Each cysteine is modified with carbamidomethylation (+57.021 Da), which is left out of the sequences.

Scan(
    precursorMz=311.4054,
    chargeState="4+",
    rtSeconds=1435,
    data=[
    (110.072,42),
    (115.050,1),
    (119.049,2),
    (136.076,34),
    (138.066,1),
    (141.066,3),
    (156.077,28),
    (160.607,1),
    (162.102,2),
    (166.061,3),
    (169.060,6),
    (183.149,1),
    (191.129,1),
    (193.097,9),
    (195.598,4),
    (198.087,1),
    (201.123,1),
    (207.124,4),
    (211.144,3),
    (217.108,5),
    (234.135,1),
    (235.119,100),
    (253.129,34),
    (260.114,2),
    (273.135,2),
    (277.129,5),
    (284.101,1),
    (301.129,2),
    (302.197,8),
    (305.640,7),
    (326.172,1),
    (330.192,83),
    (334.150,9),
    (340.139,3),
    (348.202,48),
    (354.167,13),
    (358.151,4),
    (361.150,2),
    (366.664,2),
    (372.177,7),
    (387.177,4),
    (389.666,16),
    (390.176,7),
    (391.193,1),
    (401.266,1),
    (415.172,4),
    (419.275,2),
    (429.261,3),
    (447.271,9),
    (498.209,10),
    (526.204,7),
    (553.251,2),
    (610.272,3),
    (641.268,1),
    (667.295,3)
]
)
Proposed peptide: HPLVEGGYHPH (99%)
Modifications: none | Calculated monoisotopic mass: 1241.5942 Da | Precursor error: -1.3 ppm | Bond coverage: 9 of 10 | From protein: A disintegrin and metalloproteinase with thrombospondin motifs 12 (ADAMTS12, P58397) | Organism: Homo sapiens | Precursor neutral mass: 1241.592 Da | Stretches of unproven order: H1-P2
Peak identities: 110.072 -> imm. H, 115.050 -> int. GG, 136.076 -> imm. Y, 138.066 -> y1-H2O, 156.077 -> y1, 183.149 -> int. PL-CO, 195.598 -> y3^2, 207.124 -> a2, 211.144 -> int. PL, 217.108 -> b2-H2O, 235.119 -> b2, 253.129 -> y2, 273.135 -> int. YH-CO, 277.129 -> y4^2, 301.129 -> int. YH, 305.640 -> y5^2, 330.192 -> b3-H2O, 334.150 -> y6^2, 348.202 -> b3, 358.151 -> int. GYH, 372.177 -> y3-H2O, 389.666 -> y7-H2O^2, 415.172 -> int. GGYH, 419.275 -> a4, 429.261 -> b4-H2O, 447.271 -> b4, 553.251 -> y4, 610.272 -> y5, 667.295 -> y6

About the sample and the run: Origin (species): Homo sapiens. Fragmentation type: HCD.